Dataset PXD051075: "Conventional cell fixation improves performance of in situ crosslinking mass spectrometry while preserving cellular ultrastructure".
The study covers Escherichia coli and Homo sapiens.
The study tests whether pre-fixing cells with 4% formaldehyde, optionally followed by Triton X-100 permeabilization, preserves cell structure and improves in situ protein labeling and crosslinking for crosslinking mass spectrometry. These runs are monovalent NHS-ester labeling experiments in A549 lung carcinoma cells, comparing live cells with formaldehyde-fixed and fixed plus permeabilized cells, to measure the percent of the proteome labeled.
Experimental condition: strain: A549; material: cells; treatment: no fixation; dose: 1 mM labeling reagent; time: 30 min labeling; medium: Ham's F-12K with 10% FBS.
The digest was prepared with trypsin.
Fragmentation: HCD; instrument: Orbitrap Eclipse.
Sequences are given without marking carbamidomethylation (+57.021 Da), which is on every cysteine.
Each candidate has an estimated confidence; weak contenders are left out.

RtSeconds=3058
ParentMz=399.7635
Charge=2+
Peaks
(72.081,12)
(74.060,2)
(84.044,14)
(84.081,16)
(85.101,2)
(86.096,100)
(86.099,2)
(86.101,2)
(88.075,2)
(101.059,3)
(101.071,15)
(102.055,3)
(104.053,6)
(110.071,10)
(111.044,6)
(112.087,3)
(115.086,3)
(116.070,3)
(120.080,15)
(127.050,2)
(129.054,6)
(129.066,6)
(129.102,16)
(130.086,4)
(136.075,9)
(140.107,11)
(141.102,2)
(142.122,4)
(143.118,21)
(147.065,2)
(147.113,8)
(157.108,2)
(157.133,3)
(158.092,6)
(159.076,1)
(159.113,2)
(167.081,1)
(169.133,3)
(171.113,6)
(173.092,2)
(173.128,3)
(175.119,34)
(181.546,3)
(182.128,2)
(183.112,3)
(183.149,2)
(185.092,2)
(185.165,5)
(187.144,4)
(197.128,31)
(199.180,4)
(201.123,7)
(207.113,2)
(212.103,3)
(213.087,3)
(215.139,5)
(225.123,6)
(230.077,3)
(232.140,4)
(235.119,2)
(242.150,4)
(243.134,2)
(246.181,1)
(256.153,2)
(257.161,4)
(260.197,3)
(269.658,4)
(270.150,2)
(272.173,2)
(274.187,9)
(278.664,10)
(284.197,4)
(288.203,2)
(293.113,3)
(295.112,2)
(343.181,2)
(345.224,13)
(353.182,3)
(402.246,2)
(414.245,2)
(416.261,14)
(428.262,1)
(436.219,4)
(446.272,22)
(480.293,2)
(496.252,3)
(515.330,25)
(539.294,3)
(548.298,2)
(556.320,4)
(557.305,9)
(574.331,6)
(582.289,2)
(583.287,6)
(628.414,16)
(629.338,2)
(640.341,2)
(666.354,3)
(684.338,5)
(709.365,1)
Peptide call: GLIVK[+56.0262]GR
Match probability: 50%
Alternatives: AVLNLLR, probability 20%; GLLVK[+56.0262]GR, probability 15%
Measured neutral mass: 797.512 Da
Annotation, taking the likeliest candidate:
immonium V: 72.08
immonium L/I: 86.10
immonium R-NH3: 112.09
a2: 143.12
y1-H2O: 157.11
y1-NH3: 158.09
b2: 171.11
y1: 175.12
y2: 232.14
b3: 284.20
y3: 416.26
y4: 515.33
y5: 628.41